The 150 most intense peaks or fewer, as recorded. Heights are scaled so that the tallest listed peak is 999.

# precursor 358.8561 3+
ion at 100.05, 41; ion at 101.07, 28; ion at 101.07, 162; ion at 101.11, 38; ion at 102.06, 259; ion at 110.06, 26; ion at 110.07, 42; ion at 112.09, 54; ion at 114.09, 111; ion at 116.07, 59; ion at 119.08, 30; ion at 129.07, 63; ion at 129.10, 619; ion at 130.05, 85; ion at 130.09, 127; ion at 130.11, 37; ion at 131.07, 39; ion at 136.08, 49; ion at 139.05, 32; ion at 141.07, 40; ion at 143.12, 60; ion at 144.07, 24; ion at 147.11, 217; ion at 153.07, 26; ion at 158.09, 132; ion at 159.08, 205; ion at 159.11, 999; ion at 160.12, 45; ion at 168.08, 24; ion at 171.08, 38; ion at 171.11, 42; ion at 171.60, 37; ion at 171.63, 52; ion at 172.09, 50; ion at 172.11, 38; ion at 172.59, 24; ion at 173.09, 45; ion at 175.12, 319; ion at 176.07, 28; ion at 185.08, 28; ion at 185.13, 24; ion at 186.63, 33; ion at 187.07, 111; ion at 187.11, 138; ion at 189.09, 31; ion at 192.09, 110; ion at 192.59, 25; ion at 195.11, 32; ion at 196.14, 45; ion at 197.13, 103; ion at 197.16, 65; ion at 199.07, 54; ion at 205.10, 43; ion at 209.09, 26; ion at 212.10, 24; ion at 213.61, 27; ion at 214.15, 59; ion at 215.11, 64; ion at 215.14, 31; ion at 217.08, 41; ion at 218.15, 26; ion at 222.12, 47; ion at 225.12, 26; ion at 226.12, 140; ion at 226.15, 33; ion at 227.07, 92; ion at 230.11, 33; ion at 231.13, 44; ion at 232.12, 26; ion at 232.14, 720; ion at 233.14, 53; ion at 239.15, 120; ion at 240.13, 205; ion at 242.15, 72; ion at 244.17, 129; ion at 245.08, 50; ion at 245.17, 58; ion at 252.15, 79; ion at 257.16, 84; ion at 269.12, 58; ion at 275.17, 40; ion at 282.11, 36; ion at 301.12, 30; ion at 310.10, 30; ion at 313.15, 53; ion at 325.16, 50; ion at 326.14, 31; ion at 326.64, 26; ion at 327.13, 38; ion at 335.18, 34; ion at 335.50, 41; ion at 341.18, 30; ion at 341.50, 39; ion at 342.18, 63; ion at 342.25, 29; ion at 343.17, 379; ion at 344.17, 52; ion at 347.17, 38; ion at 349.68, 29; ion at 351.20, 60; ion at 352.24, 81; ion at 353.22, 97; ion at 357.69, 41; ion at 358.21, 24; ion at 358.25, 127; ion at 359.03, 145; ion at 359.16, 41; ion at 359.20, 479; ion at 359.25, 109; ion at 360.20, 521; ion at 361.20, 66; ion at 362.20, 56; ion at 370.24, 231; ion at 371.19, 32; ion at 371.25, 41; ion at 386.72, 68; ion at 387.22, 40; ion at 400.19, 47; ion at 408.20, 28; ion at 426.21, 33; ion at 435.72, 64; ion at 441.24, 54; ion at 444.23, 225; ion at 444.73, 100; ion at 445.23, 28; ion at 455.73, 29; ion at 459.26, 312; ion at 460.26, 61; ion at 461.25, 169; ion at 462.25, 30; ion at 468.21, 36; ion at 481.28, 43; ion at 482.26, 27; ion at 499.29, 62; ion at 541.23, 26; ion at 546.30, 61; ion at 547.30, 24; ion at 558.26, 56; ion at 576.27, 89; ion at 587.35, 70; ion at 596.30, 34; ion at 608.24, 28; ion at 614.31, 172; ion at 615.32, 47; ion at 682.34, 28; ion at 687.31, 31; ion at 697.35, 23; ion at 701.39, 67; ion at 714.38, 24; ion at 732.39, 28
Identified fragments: 101.07 Imm-Q | 101.11 a1 | 102.06 Imm-E | 112.09 Imm-R-NH3 | 158.09 y1-NH3 | 172.09 y3-NH3++ | 172.59 y3-NH3++ 13C | 175.12 y1 | 215.11 y2-NH3 | 222.12 y4-H2O++ | 231.13 y4++ | 232.14 y2 | 233.14 y2 13C | 239.15 b2-H2O | 240.13 b2-NH3 | 257.16 b2 | 342.25 a3 | 343.17 y3-NH3 | 344.17 y3-NH3 13C | 352.24 b3-H2O | 353.22 b3-NH3 | 370.24 b3 | 371.19 internal-QIE | 371.25 b3 13C | 461.25 y4 | 462.25 y4 13C | 481.28 b4-H2O | 482.26 b4-NH3 | 499.29 b4 | 558.26 y5-H2O | 576.27 y5 | 596.30 b5-H2O | 614.31 b5 | 615.32 b5 13C | 687.31 y6-H2O | 697.35 b6-H2O
Call: KQIEDTQGR
Reliability: 0.99
Formula: C43H75N15O17
Mass error: -0.1 ppm
Explained intensity: 31%
Bonds covered: 6 of 8
Observed mass: 1073.546 Da
Stretches of unproven order: K1-Q2, T6-Q7

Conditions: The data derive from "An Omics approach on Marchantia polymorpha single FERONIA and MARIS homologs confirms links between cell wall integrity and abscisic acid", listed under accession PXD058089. Source organism: Marchantia polymorpha. Conditions of this sample: run type: fraction series; material: thallus with rhizoids; pooled conditions: Tak-1, Tak-2, Mpfer-1, Mpmri-1; extract: strong cation exchange fractionation; fraction: SCX fraction 6. The peptides come from proteins digested with trypsin. Instrument: Q Exactive Plus (fragmentation by HCD).